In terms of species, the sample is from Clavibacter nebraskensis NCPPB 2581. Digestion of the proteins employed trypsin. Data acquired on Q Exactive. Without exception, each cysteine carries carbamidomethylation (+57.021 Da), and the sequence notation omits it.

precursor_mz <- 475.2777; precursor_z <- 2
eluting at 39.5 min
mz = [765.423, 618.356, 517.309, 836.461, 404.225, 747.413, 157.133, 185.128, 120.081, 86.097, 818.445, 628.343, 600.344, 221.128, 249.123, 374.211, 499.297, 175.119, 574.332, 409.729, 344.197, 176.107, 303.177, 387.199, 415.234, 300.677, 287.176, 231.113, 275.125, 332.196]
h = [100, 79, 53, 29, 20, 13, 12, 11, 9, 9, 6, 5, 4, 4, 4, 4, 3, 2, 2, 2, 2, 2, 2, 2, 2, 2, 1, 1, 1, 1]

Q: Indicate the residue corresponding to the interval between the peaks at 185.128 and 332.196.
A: The match is phenylalanine (F): gap 147.068, residue mass 147.068.

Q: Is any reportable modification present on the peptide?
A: No, none.

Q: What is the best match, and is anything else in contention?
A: LAFTLTQR (prob. 99%)

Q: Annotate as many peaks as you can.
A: 86.097 L/I immonium | 120.081 F immonium | 157.133 a2 | 175.119 y1 | 185.128 b2 | 221.128 internal FT-CO | 231.113 internal FT-H2O | 249.123 internal FT | 300.677 y5-H2O²⁺ | 303.177 y2 | 332.196 b3 | 374.211 y6-H2O²⁺ | 387.199 y3-NH3 | 404.225 y3 | 409.729 y7-H2O²⁺ | 415.234 b4-H2O | 499.297 y4-H2O | 517.309 y4 | 600.344 y5-H2O | 618.356 y5 | 747.413 y6-H2O | 765.423 y6 | 818.445 y7-H2O | 836.461 y7

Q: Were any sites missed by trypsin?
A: It has none.

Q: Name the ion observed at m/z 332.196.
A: That's b3 at m/z 332.196, in other words the first 3 residues (LAF), charge 1+.

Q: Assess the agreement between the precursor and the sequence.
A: From the calculated m/z, 475.2769, an error of +1.7 ppm follows.

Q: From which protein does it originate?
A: Conserved secreted protein (CMN_01220, A0AAI8ZHP1), residues 172 to 179.